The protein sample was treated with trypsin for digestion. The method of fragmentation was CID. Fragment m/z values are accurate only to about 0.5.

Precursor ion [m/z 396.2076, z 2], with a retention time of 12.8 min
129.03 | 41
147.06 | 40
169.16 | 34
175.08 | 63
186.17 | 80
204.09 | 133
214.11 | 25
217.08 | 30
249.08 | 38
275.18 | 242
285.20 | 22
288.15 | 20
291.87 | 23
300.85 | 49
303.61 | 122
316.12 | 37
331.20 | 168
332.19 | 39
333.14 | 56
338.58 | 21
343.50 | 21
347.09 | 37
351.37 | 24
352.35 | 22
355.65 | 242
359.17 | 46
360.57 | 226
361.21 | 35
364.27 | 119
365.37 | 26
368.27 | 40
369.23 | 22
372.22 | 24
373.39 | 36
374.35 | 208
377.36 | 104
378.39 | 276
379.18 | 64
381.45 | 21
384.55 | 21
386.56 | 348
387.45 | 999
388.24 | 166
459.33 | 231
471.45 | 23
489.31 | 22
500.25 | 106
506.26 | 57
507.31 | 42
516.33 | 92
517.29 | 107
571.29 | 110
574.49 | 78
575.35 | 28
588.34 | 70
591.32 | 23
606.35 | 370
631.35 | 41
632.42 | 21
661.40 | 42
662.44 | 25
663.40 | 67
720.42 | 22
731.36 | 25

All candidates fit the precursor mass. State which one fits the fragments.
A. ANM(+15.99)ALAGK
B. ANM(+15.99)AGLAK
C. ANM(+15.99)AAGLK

Select A (ANM(+15.99)ALAGK). Matched fragment ions of the b and y series: 13 for A, 11 for B and 9 for C.

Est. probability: 99%
Labelled peaks: 147.06 y1 | 169.16 b2-NH3 | 186.17 b2 or y2-H2O | 204.09 y2 | 275.18 y3 | 303.61 y6++ | 316.12 b3-NH3 | 333.14 b3 | 387.45 p-H2O++ | 388.24 y4 | 459.33 y5 | 489.31 a5 | 500.25 b5-NH3 | 517.29 b5 | 571.29 b6-NH3 | 588.34 b6 | 606.35 y6 | 720.42 y7